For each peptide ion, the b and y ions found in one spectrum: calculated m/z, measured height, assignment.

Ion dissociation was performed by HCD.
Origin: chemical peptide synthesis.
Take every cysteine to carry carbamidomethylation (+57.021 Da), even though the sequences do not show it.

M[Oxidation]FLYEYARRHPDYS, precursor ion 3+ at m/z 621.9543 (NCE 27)
106.050 -> I=2 = y1 / 269.113 -> I=4 = y2 / 295.111 -> I=17 = b2 / 408.195 -> I=14 = b3 / 481.193 -> I=3 = y4 / 501.249 -> I=1 = y8++ / 582.781 -> I=11 = y9++ / 647.302 -> I=18 = y10++ /
692.335 -> I=2 = b10++ / 728.834 -> I=90 = y11++ / 774.353 -> I=2 = y6 / 785.376 -> I=100 = y12++ / 798.375 -> I=5 = b12++ / 858.910 -> I=30 = y13++

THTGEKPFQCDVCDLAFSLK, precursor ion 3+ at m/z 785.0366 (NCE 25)
147.113 -> I=8 = y1 / 239.114 -> I=72 = b2 / 260.197 -> I=6 = y2 / 340.162 -> I=12 = b3 / 347.229 -> I=10 = y3 / 494.297 -> I=4 = y4 / 513.754 -> I=5 = b9++ / 526.226 -> I=4 = b5 /
565.334 -> I=3 = y5 / 593.769 -> I=4 = b10++ / 651.283 -> I=12 = b11++ / 654.321 -> I=3 = b6 / 664.305 -> I=4 = y11++ / 678.419 -> I=6 = y6 / 700.817 -> I=6 = b12++ / 793.445 -> I=6 = y7 /
838.346 -> I=12 = b14++ / 850.395 -> I=8 = y14++ / 894.888 -> I=6 = b15++ / 914.442 -> I=5 = y15++ / 930.406 -> I=3 = b16++ / 953.476 -> I=21 = y8 / 1007.474 -> I=29 = y17++ / 1052.544 -> I=10 = y9 /
1057.998 -> I=100 = y18++ / 1167.571 -> I=6 = y10 / 1327.602 -> I=13 = y11 / 1699.782 -> I=8 = y14

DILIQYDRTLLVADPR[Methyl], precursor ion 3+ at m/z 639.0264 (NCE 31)
189.135 -> I=7 = y1 / 229.118 -> I=45 = b2 / 286.187 -> I=100 = y2 / 342.202 -> I=34 = b3 / 455.286 -> I=6 = b4 / 472.251 -> I=6 = y4 / 527.822 -> I=4 = y9++ / 571.320 -> I=7 = y5 /
585.336 -> I=4 = y10++ / 666.867 -> I=14 = y11++ / 684.404 -> I=7 = y6 / 730.896 -> I=43 = y12++ / 787.438 -> I=33 = y13++ / 843.981 -> I=26 = y14++ / 1017.536 -> I=3 = b8 / 1118.584 -> I=6 = b9 /
1231.668 -> I=6 = b10 / 1344.752 -> I=2 = b11

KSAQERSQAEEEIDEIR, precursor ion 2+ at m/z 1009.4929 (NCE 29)
175.119 -> I=67 = y1 / 288.203 -> I=100 = y2 / 417.246 -> I=100 = y3 / 645.357 -> I=22 = y5 / 700.374 -> I=11 = b6 / 737.860 -> I=22 = y12++ / 774.399 -> I=22 = y6 / 866.411 -> I=11 = y14++ /
903.442 -> I=11 = y7 / 1115.544 -> I=11 = b10

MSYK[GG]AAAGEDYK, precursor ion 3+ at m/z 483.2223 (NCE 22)
147.113 -> I=4 = y1 / 219.080 -> I=20 = b2 / 306.137 -> I=5 = y5++ / 310.176 -> I=33 = y2 / 312.644 -> I=9 = b4++ / 341.656 -> I=20 = y6++ / 348.163 -> I=15 = b5++ / 377.174 -> I=7 = y7++ /
382.143 -> I=2 = b3 / 383.681 -> I=29 = b6++ / 412.693 -> I=2 = y8++ / 419.200 -> I=15 = b7++ / 425.203 -> I=8 = y3 / 447.711 -> I=2 = b8++ / 533.762 -> I=19 = y9++ / 554.246 -> I=10 = y4 /
569.745 -> I=5 = b10++ / 611.267 -> I=98 = y5 / 615.293 -> I=44 = y10++ / 624.281 -> I=10 = b4 / 658.810 -> I=72 = y11++ / 682.304 -> I=100 = y6 / 695.318 -> I=19 = b5 / 753.341 -> I=34 = y7 /
766.355 -> I=18 = b6 / 824.378 -> I=23 = y8 / 837.392 -> I=3 = b7

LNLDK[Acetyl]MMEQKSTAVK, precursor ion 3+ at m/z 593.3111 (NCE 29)
147.113 -> I=15 = y1 / 228.134 -> I=42 = b2 / 246.181 -> I=6 = y2 / 317.218 -> I=4 = y3 / 341.218 -> I=3 = b3 / 418.266 -> I=2 = y4 / 505.298 -> I=9 = y5 / 511.271 -> I=8 = y9++ /
576.791 -> I=16 = y10++ / 633.393 -> I=6 = y6 / 661.844 -> I=44 = y11++ / 719.357 -> I=71 = y12++ / 761.452 -> I=7 = y7 / 766.876 -> I=5 = b13++ / 775.899 -> I=100 = y13++ / 832.921 -> I=64 = y14++ /
890.494 -> I=9 = y8 / 1021.535 -> I=17 = y9 / 1152.575 -> I=11 = y10